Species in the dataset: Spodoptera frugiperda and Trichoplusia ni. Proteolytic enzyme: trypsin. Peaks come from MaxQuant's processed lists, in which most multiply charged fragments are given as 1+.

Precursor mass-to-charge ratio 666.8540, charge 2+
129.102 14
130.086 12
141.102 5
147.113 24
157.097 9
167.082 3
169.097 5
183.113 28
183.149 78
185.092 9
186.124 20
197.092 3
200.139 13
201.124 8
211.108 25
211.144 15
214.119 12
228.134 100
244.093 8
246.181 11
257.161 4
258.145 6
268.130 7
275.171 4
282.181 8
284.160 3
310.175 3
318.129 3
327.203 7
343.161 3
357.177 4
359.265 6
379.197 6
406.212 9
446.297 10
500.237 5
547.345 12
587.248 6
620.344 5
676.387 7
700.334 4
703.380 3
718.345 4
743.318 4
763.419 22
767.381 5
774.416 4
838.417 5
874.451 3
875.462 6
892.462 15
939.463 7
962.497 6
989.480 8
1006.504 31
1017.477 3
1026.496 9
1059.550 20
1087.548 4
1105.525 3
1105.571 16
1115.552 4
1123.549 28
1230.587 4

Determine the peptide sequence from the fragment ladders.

Converting the precursor at m/z 666.8540 (2+) to neutral mass gives 1331.693 Da.

y series, reading in from the C-terminus, initial value water plus a proton (19.018):
y1 147.113: +128.095 = K
y2 246.181: +99.068 = V
y3 359.265: +113.084 = L/I
y4 446.297: +87.032 = S
y5 547.345: +101.048 = T
y6 676.387: +129.042 = E
y7 763.419: +87.032 = S
y8 892.462: +129.043 = E
y9 1006.504: +114.042 = N
y10 1105.571: +99.067 = V
From: last y ion; to: whole peptide (MH+); difference: 227.13 = possibly A + R, or L/I + N, or Q + V

The b-ion series, read from the N-terminus, with a start of 1.007 (one proton):
b2 228.134: +227.127 = possibly A + R, or L/I + N, or Q + V
b3 327.203: +99.069 = V

Partial sequence: <gap 227.127>VNESETSLVK. Leu and Ile weigh the same, so both are written L.

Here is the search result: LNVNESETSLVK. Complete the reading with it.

Gap 227.127 -> LN (227.127)
Peptide mass: 1331.693 Da (calculated).

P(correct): 99%
Ions assigned:
b2	228.134
y9	1006.504
internal SL-H2O	183.113
b2-NH3	211.108
y1	147.113
y7	763.419
internal NV-CO	186.124
y10	1105.571
y8	892.462
y1-H2O	129.102
a2	200.139
y5	547.345
internal NV	214.119
y1-NH3	130.086
y2	246.181
y4	446.297
internal NE	244.093
internal SL	201.124
y9-NH3	989.480
y6	676.387
b3	327.203
y3	359.265
y8-H2O	874.451
internal VNE	343.161
internal SET	318.129
b3-NH3	310.175